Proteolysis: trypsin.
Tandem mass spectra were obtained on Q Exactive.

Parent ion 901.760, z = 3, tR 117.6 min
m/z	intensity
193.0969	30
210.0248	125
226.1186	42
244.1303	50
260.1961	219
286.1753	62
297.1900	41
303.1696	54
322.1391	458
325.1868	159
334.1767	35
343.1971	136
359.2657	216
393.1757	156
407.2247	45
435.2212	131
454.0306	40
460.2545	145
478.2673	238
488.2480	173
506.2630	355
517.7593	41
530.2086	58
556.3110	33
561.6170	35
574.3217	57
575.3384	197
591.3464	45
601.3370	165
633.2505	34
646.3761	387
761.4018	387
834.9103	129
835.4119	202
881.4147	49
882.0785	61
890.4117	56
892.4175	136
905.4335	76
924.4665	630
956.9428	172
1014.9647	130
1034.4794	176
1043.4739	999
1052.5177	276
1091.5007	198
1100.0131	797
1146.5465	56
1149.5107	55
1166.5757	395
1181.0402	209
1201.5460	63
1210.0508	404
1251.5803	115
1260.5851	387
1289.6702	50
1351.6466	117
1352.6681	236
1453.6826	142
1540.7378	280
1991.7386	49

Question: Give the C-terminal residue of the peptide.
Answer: Lysine, K.

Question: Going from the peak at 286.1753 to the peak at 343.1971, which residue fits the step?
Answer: The difference is 57.0218, which corresponds to glycine (G), residue mass 57.0215.

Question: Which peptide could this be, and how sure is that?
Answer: ALTGYLGDEDKSTWNQYDASEVLK
Confidence: 0.99
Close rivals: n/a

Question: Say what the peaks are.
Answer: {"260.1961": "y2", "359.2657": "y3", "575.3384": "y5", "646.3761": "y6", "761.4018": "y7", "924.4665": "y8", "1052.5177": "y9", "1166.5757": "y10", "1352.6681": "y11", "1453.6826": "y12", "1540.7378": "y13", "834.9103": "y14^2", "892.4175": "y15^2", "956.9428": "y16^2", "1181.0402": "y20^2", "286.1753": "b3", "343.1971": "b4", "506.2630": "b5", "1351.6466": "b13", "890.4117": "b16^2", "517.7593": "y9-H2O^2", "1034.4794": "y18-NH3^2", "1251.5803": "y22-NH3^2", "325.1868": "b4-H2O", "488.2480": "b5-H2O", "601.3370": "b6-H2O", "1146.5465": "b11-NH3", "881.4147": "b16-H2O^2", "478.2673": "a5", "244.1303": "internal DK", "322.1391": "internal TGY", "334.1767": "internal GYL", "435.2212": "internal LTGY", "835.4119": "y14^2 M+1"}

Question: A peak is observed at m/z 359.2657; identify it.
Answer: The signal at m/z 359.2657 is annotated y3: the last 3 residues (VLK), charge 1+.

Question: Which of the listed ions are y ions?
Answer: y2, y3, y5, y6, y7, y8, y9, y10, y11, y12, y13, y14, y15, y16 and y20.

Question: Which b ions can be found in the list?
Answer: b3, b4, b5, b13 and b16.

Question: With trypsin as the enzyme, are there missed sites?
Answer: Yes; the enzyme missed 1, after K11.